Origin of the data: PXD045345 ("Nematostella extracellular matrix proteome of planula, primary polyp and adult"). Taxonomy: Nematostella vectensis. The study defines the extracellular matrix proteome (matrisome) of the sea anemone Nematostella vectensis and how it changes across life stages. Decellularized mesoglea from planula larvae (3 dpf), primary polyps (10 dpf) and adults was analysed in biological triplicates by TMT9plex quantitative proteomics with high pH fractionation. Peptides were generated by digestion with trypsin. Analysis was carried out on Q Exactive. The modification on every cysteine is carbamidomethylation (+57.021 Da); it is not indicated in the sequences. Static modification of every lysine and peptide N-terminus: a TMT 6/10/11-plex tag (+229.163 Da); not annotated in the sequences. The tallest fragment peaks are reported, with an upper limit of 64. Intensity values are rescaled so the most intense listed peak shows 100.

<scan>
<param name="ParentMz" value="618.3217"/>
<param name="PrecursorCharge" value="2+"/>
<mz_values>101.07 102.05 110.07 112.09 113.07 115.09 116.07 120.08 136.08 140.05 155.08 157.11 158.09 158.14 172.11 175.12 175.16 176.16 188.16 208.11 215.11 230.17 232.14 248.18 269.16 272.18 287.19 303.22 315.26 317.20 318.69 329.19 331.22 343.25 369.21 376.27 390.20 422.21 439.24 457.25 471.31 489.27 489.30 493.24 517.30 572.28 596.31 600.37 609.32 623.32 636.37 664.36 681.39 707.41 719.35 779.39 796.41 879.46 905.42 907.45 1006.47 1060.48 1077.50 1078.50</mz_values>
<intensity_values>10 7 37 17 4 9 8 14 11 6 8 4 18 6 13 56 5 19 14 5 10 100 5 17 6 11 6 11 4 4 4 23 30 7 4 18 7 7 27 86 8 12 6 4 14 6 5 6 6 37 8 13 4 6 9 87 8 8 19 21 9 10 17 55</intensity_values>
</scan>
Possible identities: {"TWFDQPGR": "very high, 99%"}
Modifications: only the fixed ones
Calculated monoisotopic mass: 1234.6298 Da
Intensity explained: 59%
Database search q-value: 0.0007
Peak identities:
m/z 175.12: y1
m/z 232.14: y2
m/z 329.19: y3
m/z 457.25: y4
m/z 572.28: y5
m/z 719.35: y6
m/z 905.42: y7
m/z 331.22: b1
m/z 517.30: b2
m/z 664.36: b3
m/z 779.39: b4
m/z 907.45: b5
m/z 157.11: y1-H2O
m/z 158.09: y1-NH3
m/z 215.11: y2-NH3
m/z 439.24: y4-H2O
m/z 303.22: a1
m/z 489.30: a2
m/z 636.37: a3
m/z 879.46: a5
m/z 609.32: p-H2O(2+)
m/z 155.08: PG internal
m/z 101.07: imm(Q)
m/z 112.09: imm(R-NH3)
m/z 120.08: imm(F)
m/z 230.17: cleaved tag